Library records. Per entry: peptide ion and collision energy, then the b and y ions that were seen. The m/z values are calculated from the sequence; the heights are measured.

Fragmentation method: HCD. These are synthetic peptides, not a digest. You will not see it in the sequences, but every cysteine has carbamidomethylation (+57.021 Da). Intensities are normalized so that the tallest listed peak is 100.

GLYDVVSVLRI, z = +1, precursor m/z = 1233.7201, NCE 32
171.113 = 1 (b2)
288.203 = 3 (y2)
334.176 = 1 (b3)
401.287 = 4 (y3)
449.203 = 12 (b4)
500.355 = 4 (y4)
548.271 = 18 (b5)
587.388 = 4 (y5)
647.340 = 8 (b6)
686.456 = 4 (y6)
734.372 = 9 (b7)
785.524 = 100 (y7)
833.440 = 4 (b8)
900.551 = 4 (y8)
946.524 = 1 (b9)
1102.625 = 17 (b10)

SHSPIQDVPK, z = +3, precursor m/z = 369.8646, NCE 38
147.113 = 27 (y1)
225.098 = 64 (b2)
244.166 = 100 (y2)
312.130 = 51 (b3)
343.234 = 6 (y3)
409.183 = 8 (b4)
458.261 = 5 (y4)
522.267 = 4 (b5)
586.320 = 2 (y5)

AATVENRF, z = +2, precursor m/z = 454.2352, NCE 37
143.081 = 25 (b2)
166.086 = 9 (y1)
244.129 = 13 (b3)
322.187 = 5 (y2)
436.230 = 44 (y3)
565.273 = 100 (y4)
664.341 = 51 (y5)
765.389 = 39 (y6)
836.426 = 5 (y7)

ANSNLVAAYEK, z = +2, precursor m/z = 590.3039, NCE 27
147.113 = 7 (y1)
186.087 = 43 (b2)
273.119 = 10 (b3)
276.155 = 11 (y2)
387.162 = 6 (b4)
439.219 = 18 (y3)
454.248 = 2 (y8^2)
497.764 = 2 (y9^2)
500.246 = 14 (b5)
510.256 = 20 (y4)
554.785 = 3 (y10^2)
581.293 = 100 (y5)
599.315 = 3 (b6)
670.352 = 1 (b7)
680.361 = 79 (y6)
793.445 = 28 (y7)
907.488 = 21 (y8)
994.520 = 50 (y9)
1108.563 = 1 (y10)

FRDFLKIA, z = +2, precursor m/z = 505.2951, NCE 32
203.139 = 23 (y2)
304.177 = 2 (b2)
331.234 = 4 (y3)
404.229 = 4 (b6^2)
419.204 = 7 (b3)
460.771 = 48 (b7^2)
566.272 = 16 (b4)
679.356 = 91 (b5)
807.451 = 100 (b6)

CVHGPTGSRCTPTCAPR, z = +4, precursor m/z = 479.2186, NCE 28
175.119 = 11 (y1)
252.123 = 8 (y4^2)
260.106 = 4 (b2)
272.172 = 33 (y2)
326.647 = 2 (b6^2)
343.209 = 42 (y3)
351.174 = 9 (y6^2)
397.165 = 17 (b3)
405.178 = 14 (b11^3)
454.187 = 10 (b4)
455.212 = 2 (y12^3)
471.212 = 8 (b13^3)
476.725 = 2 (b9^2)
503.239 = 100 (y4)
552.256 = 2 (y15^3)
556.740 = 7 (b10^2)
603.279 = 2 (y10^2)
604.287 = 30 (y5)
607.264 = 90 (b11^2)
631.790 = 14 (y11^2)
652.287 = 2 (b6)
682.314 = 8 (y12^2)
701.340 = 9 (y6)
706.314 = 14 (b13^2)

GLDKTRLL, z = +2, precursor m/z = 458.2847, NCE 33
132.102 = 2 (y1)
171.113 = 22 (b2)
286.140 = 5 (b3)
315.719 = 12 (y5^2)
336.195 = 14 (b6^2)
373.232 = 28 (y6^2)
392.737 = 4 (b7^2)
401.287 = 8 (y3)
414.235 = 1 (b4)
429.774 = 11 (y7^2)
502.335 = 63 (y4)
515.282 = 1 (b5)
630.430 = 51 (y5)
745.457 = 100 (y6)

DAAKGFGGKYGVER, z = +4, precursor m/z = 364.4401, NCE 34
175.119 = 45 (y1)
187.071 = 15 (b2)
289.156 = 1 (y8^3)
304.162 = 34 (y2)
312.161 = 7 (y5^2)
338.179 = 18 (y9^3)
376.208 = 8 (y6^2)
386.203 = 2 (b4)
399.884 = 11 (y11^3)
403.230 = 14 (y3)
404.719 = 14 (y7^2)
423.563 = 6 (y12^3)
433.230 = 63 (y8^2)
443.225 = 5 (b5)
447.242 = 9 (y13^3)
460.251 = 100 (y4)
506.764 = 17 (y9^2)
526.762 = 2 (b11^2)
535.275 = 61 (y10^2)
599.322 = 9 (y11^2)
623.315 = 80 (y5)
634.841 = 1 (y12^2)
751.410 = 4 (y6)
808.431 = 4 (y7)
865.453 = 15 (y8)
1069.542 = 1 (y10)

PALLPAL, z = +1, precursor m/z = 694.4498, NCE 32
169.097 = 34 (b2)
203.139 = 2 (y2)
282.181 = 100 (b3)
300.192 = 37 (y3)
395.265 = 23 (b4)
413.276 = 8 (y4)
492.318 = 3 (b5)
563.355 = 2 (b6)

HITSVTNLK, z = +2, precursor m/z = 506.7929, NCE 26
147.113 = 7 (y1)
251.150 = 55 (b2)
260.197 = 4 (y2)
352.198 = 3 (b3)
374.240 = 3 (y3)
439.230 = 1 (b4)
475.287 = 4 (y4)
538.298 = 4 (b5)
574.356 = 2 (y5)
639.346 = 2 (b6)
661.388 = 7 (y6)
753.389 = 10 (b7)
762.436 = 100 (y7)
866.473 = 6 (b8)
875.520 = 23 (y8)

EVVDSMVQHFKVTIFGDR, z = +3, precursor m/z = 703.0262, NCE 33
175.119 = 48 (y1)
229.118 = 63 (b2)
328.187 = 3 (b3)
347.167 = 12 (y3)
494.236 = 31 (y4)
541.803 = 3 (y9^2)
607.320 = 19 (y5)
610.333 = 30 (y10^2)
674.362 = 15 (y11^2)
708.367 = 53 (y6)
723.896 = 26 (y12^2)
789.417 = 24 (y13^2)
807.436 = 40 (y7)
832.932 = 67 (y14^2)
890.446 = 100 (y15^2)
935.531 = 46 (y8)
939.980 = 78 (y16^2)
1082.599 = 40 (y9)
1219.658 = 27 (y10)
1347.717 = 15 (y11)

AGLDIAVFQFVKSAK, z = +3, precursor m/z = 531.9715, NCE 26
129.066 = 8 (b2)
147.113 = 6 (y1)
218.150 = 2 (y2)
242.150 = 10 (b3)
305.182 = 4 (y3)
340.211 = 1 (y6^2)
357.177 = 24 (b4)
404.240 = 2 (y7^2)
433.277 = 4 (y4)
470.261 = 7 (b5)
477.774 = 14 (y8^2)
527.308 = 28 (y9^2)
541.298 = 3 (b6)
562.827 = 79 (y10^2)
619.369 = 48 (y11^2)
640.366 = 2 (b7)
676.882 = 100 (y12^2)
679.414 = 7 (y6)
733.424 = 30 (y13^2)
761.935 = 41 (y14^2)
807.472 = 5 (y7)
954.541 = 11 (y8)
1053.609 = 3 (y9)
1124.646 = 3 (y10)